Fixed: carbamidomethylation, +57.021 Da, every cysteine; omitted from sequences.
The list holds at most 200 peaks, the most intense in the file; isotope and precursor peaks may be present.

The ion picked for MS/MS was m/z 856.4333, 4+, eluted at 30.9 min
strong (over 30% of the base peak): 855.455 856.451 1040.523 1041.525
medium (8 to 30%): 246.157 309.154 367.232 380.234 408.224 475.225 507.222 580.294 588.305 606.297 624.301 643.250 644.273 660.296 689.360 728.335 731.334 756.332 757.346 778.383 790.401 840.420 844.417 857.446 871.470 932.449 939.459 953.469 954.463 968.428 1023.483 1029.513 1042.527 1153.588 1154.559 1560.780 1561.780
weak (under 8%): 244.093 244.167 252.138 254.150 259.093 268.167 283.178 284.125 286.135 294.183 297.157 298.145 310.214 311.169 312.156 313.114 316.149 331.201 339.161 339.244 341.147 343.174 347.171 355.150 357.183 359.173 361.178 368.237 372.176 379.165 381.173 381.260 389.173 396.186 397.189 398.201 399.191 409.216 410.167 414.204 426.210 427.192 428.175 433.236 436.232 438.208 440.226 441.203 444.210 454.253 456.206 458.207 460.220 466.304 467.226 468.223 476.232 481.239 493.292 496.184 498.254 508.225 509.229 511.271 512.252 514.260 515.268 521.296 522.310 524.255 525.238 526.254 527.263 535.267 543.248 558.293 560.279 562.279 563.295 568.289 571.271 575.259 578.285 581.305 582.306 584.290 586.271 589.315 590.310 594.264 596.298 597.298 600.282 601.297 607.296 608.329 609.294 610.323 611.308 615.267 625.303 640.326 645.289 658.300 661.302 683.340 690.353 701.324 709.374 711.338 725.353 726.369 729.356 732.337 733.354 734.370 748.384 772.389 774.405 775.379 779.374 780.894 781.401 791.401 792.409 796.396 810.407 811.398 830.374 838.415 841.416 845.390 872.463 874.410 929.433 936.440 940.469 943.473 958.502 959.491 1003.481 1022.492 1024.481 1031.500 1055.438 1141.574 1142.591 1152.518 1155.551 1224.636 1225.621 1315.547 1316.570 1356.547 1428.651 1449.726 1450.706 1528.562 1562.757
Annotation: y3 347.17, y4 475.23, y5 588.31, y6 689.36, y7 790.40, y8 953.47, y10 1153.59, y15 1560.78, y15²⁺ 780.89, b3 316.15, b5 444.21, y4-NH3 458.21, y7-H2O 772.39, y8-NH3 936.44, y9-H2O 1022.49, y9-NH3 1023.48, y10-H2O²⁺ 568.29, b3-H2O 298.15, b9-H2O 792.41, precursor³⁺ 1141.57, y4 13C 476.23, y15²⁺ 13C 781.40, y7 13C 791.40, y9-NH3 13C 1024.48, y15 13C 1561.78
Possible identities:
* SLDGAPIGVVDQSPPGEGSVPGPGVISYTTIQDGR 90%
Modifications: none | Chemical formula: C148H236N40O53 | Calculated monoisotopic mass: 3421.7001 Da | Backbone bonds with an ion: 10 of 34 | Protein match: Band 4.1-like protein 2 (Epb41l2, O70318) | Taxon: Mus musculus | Precursor neutral mass: 3421.704 Da

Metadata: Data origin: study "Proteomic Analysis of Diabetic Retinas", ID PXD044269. This one is from Mus musculus. The study asks how diabetes changes the retinal proteome and O-glycoproteome in mice. Retinas from streptozotocin-induced diabetic and vehicle-treated control mice were taken 12 weeks after injection and analysed by global GeLC-MS/MS proteomics, with a separate O-glycan enriched workflow. Sample conditions: strain: C57BL/6J; material: retina; extract: global proteome (no glycan enrichment). Proteins were cut into peptides with trypsin. For these measurements the instrument was LTQ Orbitrap Velos and fragmentation was done by HCD.